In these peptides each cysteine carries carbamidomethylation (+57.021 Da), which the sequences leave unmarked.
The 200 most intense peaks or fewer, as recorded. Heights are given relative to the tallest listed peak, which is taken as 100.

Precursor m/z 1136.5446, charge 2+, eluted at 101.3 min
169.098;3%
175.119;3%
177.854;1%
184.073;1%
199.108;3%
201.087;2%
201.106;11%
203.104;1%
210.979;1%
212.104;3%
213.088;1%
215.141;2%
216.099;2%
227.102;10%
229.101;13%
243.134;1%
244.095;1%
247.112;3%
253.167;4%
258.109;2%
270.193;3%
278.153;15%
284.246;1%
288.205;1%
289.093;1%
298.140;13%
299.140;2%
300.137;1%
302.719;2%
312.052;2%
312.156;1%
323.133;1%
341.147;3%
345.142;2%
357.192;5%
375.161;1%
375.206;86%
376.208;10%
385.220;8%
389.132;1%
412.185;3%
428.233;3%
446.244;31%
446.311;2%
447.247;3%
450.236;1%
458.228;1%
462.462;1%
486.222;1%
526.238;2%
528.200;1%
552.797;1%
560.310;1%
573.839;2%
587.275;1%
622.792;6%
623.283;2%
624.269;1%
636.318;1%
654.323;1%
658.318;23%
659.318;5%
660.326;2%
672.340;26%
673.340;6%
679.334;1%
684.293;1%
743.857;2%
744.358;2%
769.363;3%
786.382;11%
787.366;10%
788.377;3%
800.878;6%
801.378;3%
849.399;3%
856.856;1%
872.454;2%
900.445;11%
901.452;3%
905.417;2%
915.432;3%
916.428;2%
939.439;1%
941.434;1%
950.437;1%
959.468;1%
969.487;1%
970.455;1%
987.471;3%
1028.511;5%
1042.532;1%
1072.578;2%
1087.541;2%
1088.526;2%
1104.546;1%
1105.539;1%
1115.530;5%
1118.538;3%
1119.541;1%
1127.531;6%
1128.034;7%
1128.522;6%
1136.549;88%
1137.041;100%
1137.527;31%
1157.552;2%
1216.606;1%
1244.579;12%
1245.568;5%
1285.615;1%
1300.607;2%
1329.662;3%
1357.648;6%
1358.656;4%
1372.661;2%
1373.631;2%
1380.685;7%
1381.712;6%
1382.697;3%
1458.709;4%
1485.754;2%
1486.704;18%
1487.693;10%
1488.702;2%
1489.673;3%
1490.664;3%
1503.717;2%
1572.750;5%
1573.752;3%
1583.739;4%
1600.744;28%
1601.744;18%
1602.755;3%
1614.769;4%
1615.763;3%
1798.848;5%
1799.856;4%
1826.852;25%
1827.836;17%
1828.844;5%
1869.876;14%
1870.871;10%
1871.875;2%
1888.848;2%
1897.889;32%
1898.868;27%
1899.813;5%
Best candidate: LRDGTDEISQELENPEAPMK
ID confidence: 0.99
Modifications: none
Theoretical neutral mass: 2271.0689 Da
Error: +2.5 ppm
Share of listed intensity explained: 69%
Cleavages seen: 15 of 19
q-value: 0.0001
Neutral mass: 2271.075 Da
Residues whose order the peaks leave open: L1-R2, G4-D6, M19-K20
Peak identities:
int(AP): 169.098
int(PE-CO): 199.108
int(EA): 201.087
int(PM-CO): 201.106
int(NP): 212.104
int(EI-CO): 215.141
int(SQ): 216.099
int(PE): 227.102
int(PM): 229.101
int(EI): 243.134
int(EN): 244.095
b2-NH3: 253.167
int(QE): 258.109
b2: 270.193
y2: 278.153
int(PEA): 298.140
int(PEA) isotope: 299.140
int(APM): 300.137
int(ENP-H2O): 323.133
int(ENP): 341.147
int(SQE): 345.142
y3: 375.206
y3 isotope: 376.208
b3: 385.220
int(DGTD): 389.132
int(NPEA): 412.185
y4-H2O: 428.233
y4: 446.244
y4 isotope: 447.247
int(EISQ): 458.228
int(ELEN): 486.222
b11++: 622.792
y6-H2O: 654.323
b6: 658.318
b6 isotope: 659.318
b6 2nd isotope: 660.326
y6: 672.340
y6 isotope: 673.340
b12++: 679.334
b13++: 743.857
b13++ isotope: 744.358
y7: 786.382
b7: 787.366
b14++: 800.878
b14++ isotope: 801.378
b15++: 849.399
a8: 872.454
b8: 900.445
b8 isotope: 901.452
b16-NH3++: 905.417
y8: 915.432
y8 isotope: 916.428
b9-NH3: 970.455
b9: 987.471
y9: 1028.511
a10: 1087.541
b10: 1115.530
p-H2O++: 1127.531
p-H2O++ isotope: 1128.034
p++: 1136.549
y10: 1157.552
b11: 1244.579
y11: 1285.615
a12: 1329.662
b12: 1357.648
b12 isotope: 1358.656
a13: 1458.709
b13: 1486.704
a14: 1572.750
a14 isotope: 1573.752
b14: 1600.744
b14 isotope: 1601.744
b14 2nd isotope: 1602.755
y14: 1614.769
y14 isotope: 1615.763
a16: 1798.848
a16 isotope: 1799.856
b16: 1826.852
a17: 1869.876
a17 isotope: 1870.871
a17 2nd isotope: 1871.875
b17: 1897.889

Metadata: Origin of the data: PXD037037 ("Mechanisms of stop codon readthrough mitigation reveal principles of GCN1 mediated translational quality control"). Species listed for the study: Caenorhabditis elegans and Homo sapiens. Protease for the digest: trypsin. The instrument in this experiment was Q Exactive HF; ions were fragmented by HCD.